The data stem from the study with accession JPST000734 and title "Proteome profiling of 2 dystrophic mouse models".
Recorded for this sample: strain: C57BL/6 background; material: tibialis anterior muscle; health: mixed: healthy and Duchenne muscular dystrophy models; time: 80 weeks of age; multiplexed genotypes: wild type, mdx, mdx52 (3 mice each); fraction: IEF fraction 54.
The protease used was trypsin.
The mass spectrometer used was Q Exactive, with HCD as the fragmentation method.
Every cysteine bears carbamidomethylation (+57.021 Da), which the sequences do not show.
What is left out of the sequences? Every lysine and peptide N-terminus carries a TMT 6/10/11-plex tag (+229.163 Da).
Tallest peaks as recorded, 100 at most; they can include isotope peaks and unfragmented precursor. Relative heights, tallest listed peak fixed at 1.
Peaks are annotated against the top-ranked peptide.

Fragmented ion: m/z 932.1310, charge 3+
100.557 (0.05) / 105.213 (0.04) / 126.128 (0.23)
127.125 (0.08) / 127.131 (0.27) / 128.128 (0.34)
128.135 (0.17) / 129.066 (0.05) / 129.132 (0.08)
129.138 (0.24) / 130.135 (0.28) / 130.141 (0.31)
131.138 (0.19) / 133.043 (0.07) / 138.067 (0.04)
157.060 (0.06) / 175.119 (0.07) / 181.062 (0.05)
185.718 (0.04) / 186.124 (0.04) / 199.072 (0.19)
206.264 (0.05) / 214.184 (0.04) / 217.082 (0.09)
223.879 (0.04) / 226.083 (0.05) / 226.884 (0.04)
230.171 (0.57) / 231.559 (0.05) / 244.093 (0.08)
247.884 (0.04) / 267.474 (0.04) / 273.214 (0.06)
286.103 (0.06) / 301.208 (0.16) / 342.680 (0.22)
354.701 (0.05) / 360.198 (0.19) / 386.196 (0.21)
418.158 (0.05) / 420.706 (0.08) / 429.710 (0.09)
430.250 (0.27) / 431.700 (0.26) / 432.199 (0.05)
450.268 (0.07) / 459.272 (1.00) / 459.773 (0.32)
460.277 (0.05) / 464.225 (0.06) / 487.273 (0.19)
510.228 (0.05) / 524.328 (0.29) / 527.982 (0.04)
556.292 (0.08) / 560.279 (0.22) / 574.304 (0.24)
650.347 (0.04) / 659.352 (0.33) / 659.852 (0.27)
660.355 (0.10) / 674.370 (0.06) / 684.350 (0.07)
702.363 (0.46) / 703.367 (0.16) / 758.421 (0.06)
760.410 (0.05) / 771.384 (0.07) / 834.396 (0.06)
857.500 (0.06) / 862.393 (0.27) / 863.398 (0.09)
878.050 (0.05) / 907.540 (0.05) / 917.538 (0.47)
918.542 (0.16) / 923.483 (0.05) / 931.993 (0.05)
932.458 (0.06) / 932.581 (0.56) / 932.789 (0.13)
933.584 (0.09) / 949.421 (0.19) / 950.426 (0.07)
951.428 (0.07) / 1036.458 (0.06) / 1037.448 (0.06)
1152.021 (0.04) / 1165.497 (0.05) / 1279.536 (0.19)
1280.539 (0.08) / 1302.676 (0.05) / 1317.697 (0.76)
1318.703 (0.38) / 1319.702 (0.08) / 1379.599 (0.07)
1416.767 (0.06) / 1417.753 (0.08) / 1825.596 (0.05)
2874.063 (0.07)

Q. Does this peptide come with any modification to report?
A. None.

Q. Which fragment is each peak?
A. 175.12 -> y1, 560.28 -> y5, 917.54 -> y6, 459.27 -> y6(2+), 1317.70 -> y10, 659.35 -> y10(2+), 1416.77 -> y11, 758.42 -> y12(2+), 923.48 -> y15(2+), 301.21 -> b1, 430.25 -> b2, 487.27 -> b3, 574.30 -> b4, 702.36 -> b5, 862.39 -> b6, 949.42 -> b7, 1036.46 -> b8, 1165.50 -> b9, 1279.54 -> b10, 450.27 -> y6-18(2+), 650.35 -> y10-18(2+), 556.29 -> b4-18, 684.35 -> b5-18, 273.21 -> a1, 674.37 -> a5, 834.40 -> a6, 199.07 -> internal-SE-18, 217.08 -> internal-SE, 226.08 -> internal-EN-18, 244.09 -> internal-EN, 418.16 -> internal-SSEN, 133.04 -> C(cam) immonium, 230.17 -> whole tag, 126.13 -> tag reporter, 127.13 -> tag reporter, 127.13 -> tag reporter, 128.13 -> tag reporter, 128.14 -> tag reporter, 129.13 -> tag reporter, 129.14 -> tag reporter, 130.14 -> tag reporter, 130.14 -> tag reporter, 131.14 -> tag reporter, 459.77 -> y6(2+) 13C, 460.28 -> y6(2+) 13C2, 659.85 -> y10(2+) 13C, 660.36 -> y10(2+) 13C2, 703.37 -> b5 13C, 863.40 -> b6 13C, 918.54 -> y6 13C, 950.43 -> b7 13C, 951.43 -> b7 13C2, 1280.54 -> b10 13C, 1318.70 -> y10 13C, 1319.70 -> y10 13C2

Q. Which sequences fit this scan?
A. AEGSQCSSENVVPSTDKPNSSR (almost certain, 99%)

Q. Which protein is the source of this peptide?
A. Alpha-protein kinase 3 (Alpk3, Q924C5), residues 336 to 357.

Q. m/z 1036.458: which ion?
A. The peak at m/z 1036.458 is the ion b8, which here means the first 8 residues (AEGSQCSS), charge 1+.